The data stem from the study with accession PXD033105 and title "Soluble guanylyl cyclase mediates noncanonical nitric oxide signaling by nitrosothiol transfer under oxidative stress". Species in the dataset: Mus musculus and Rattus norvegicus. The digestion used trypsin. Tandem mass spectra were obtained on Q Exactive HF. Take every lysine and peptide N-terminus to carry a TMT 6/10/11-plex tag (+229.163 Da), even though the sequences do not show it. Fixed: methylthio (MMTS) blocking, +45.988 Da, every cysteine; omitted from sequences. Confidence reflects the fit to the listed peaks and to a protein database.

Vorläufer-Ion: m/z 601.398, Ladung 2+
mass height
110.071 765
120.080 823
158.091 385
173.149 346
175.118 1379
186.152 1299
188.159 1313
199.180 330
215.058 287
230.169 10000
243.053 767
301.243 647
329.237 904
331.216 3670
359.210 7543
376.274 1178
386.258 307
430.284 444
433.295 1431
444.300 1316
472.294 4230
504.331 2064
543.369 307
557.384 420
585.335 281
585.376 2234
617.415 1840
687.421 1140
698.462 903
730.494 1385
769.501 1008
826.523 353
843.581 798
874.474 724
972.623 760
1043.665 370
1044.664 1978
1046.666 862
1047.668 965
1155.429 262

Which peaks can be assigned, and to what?
- 230.169: intact tag
- 331.216: a(1)
- 359.210: b(1)
- 376.274: y(1)
- 433.295: y(2)
- 444.300: a(2)
- 472.294: b(2)
- 504.331: y(3)
- 557.384: a(3)
- 585.376: b(3)
- 617.415: y(4)
- 698.462: b(4)
- 730.494: y(5)
- 769.501: b(5)
- 826.523: b(6)
- 843.581: y(6)

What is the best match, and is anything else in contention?
ELILAGK (prob. 0.98)

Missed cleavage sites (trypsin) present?
Missed cleavages: none.

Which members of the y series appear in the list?
y1, y2, y3, y4, y5 and y6.

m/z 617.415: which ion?
m/z 617.415, ion y(4), the last 4 residues (LAGK), charge 1+.

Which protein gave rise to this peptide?
Dynactin subunit 4 (Dctn4, Q8CBY8, Mus musculus), residues 371 to 377; the same sequence is also encoded elsewhere (other genes: 4).